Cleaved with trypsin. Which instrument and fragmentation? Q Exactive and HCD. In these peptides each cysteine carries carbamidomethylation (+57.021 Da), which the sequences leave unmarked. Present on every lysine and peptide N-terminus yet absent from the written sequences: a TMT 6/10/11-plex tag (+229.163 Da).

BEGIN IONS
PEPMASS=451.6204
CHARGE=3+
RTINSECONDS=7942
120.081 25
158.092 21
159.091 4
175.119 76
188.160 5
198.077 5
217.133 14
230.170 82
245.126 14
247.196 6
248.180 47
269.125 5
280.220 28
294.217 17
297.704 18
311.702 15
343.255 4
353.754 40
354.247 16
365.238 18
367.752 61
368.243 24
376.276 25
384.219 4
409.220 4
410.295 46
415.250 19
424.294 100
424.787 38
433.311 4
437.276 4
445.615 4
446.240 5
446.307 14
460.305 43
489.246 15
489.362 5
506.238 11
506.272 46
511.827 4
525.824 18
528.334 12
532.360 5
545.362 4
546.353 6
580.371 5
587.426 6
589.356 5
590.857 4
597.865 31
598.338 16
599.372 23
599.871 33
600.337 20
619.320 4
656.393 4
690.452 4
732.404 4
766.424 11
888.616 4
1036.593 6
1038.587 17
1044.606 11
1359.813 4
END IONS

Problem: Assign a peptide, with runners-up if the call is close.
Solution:
1. KFIPFSR | 0.99

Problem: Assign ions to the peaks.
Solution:
m/z 120.081: immonium F
m/z 158.092: y1-NH3
m/z 175.119: y1
m/z 230.170: cleaved tag
m/z 245.126: y2-NH3
m/z 294.217: b1 2+
m/z 367.752: b2 2+
m/z 409.220: y3
m/z 424.294: b3 2+
m/z 445.615: prec-H2O 3+
m/z 489.246: y4-NH3
m/z 506.272: y4
m/z 546.353: b5 2+
m/z 587.426: b1
m/z 766.424: y6

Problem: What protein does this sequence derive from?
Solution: Granzyme K (GZMK, P49863), residues 101 to 107.

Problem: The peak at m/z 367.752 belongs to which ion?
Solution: At m/z 367.752 the ion is b2 2+, which denotes the first 2 residues (KF), charge 2+.

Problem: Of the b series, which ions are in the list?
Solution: b1, b2, b3 and b5.

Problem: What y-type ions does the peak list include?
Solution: y1, y3, y4 and y6.